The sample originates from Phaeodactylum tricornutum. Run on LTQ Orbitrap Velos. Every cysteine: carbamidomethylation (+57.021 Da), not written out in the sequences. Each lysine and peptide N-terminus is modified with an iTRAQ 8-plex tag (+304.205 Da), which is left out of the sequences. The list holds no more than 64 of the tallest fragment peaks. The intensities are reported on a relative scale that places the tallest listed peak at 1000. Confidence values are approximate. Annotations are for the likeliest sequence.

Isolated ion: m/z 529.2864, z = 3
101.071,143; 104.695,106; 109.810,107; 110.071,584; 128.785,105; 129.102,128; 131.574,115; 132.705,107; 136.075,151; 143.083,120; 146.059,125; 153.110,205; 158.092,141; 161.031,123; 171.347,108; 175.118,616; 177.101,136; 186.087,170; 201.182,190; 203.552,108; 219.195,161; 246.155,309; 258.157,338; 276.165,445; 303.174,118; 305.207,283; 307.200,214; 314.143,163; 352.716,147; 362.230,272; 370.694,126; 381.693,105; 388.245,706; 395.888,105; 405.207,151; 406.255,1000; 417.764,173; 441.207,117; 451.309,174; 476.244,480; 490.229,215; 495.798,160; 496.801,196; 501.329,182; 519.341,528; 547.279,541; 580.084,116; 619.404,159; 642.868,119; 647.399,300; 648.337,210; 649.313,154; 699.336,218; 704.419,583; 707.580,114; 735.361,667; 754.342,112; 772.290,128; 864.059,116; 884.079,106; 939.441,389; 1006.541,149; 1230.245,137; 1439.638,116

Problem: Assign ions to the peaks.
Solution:
101.071 → Imm-Q
143.083 → int. AA
158.092 → y1-NH3
175.118 → y1
186.087 → int. QG
258.157 → y2-H2O
276.165 → y2
305.207 → cleaved tag
405.207 → y3
406.255 → b1
476.244 → y4
501.329 → b2-H2O
519.341 → b2
547.279 → y5
619.404 → a3
647.399 → b3
704.419 → b4
735.361 → y7
939.441 → y9

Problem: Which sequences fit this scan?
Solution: TIQGFSTAAETR
How sure: almost certain

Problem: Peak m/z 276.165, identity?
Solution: m/z 276.165, ion y2, the last 2 residues (TR), charge 1+.